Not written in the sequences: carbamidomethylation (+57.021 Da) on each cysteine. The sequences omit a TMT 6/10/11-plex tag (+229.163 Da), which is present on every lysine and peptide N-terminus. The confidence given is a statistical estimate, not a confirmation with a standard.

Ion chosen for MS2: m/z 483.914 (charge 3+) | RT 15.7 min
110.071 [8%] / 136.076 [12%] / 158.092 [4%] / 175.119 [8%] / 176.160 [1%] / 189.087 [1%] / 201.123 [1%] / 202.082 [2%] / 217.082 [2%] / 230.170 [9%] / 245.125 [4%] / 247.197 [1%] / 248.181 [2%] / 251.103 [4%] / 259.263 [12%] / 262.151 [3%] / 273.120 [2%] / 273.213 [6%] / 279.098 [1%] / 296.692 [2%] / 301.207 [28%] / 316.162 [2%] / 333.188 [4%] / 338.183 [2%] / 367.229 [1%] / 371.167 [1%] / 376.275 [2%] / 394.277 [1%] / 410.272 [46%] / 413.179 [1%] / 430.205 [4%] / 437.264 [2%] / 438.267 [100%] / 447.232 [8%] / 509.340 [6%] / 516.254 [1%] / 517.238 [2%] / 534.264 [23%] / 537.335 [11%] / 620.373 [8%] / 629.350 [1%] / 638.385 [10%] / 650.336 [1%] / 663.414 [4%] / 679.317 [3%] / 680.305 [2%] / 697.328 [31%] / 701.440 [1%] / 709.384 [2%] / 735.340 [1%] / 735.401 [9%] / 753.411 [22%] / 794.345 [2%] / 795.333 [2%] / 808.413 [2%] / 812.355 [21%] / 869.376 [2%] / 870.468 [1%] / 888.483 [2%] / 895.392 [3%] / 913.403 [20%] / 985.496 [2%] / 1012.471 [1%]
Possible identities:
* AHVTDYSNASR, 0.99
Backbone bonds with an ion: 10 of 10
Protein match: Glycerol kinase (glpK, P18157)
Residues: 177-187
Precursor neutral mass: 1448.720 Da
Order not shown by the fragments: none
What each peak is: 438.267 -> b2, 410.272 -> a2, 697.328 -> y6, 301.207 -> b1, 534.264 -> y5, 753.411 -> b5, 812.355 -> y7, 913.403 -> y8, 136.076 -> immonium Y, 537.335 -> b3, 638.385 -> b4, 735.401 -> b5-H2O, 230.170 -> cleaved tag, 175.119 -> y1, 447.232 -> y4, 620.373 -> b4-H2O, 110.071 -> immonium H, 509.340 -> a3, 273.213 -> a1, 333.188 -> y3, 251.103 -> int. YS, 430.205 -> y4-NH3, 158.092 -> y1-NH3, 245.125 -> y2-NH3, 895.392 -> y8-H2O, 679.317 -> y6-H2O, 262.151 -> y2, 680.305 -> y6-NH3, 338.183 -> int. HVT, 517.238 -> y5-NH3, 795.333 -> y7-NH3, 202.082 -> int. SN, 273.120 -> int. SNA, 217.082 -> int. TD, 316.162 -> y3-NH3, 794.345 -> y7-H2O, 985.496 -> b7-H2O, 1012.471 -> y9, 516.254 -> y5-H2O, 189.087 -> int. TD-CO, 201.123 -> int. VT, 279.098 -> int. DY

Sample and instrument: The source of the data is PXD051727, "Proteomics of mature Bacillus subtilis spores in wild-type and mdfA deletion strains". The origin of the sample is Bacillus subtilis PY79. Conditions of this sample: strain: PY79; material: mature spores; extract: high pH reversed-phase peptide fraction; fraction: 2. The proteins underwent trypsin digestion. Which instrument? Orbitrap Fusion.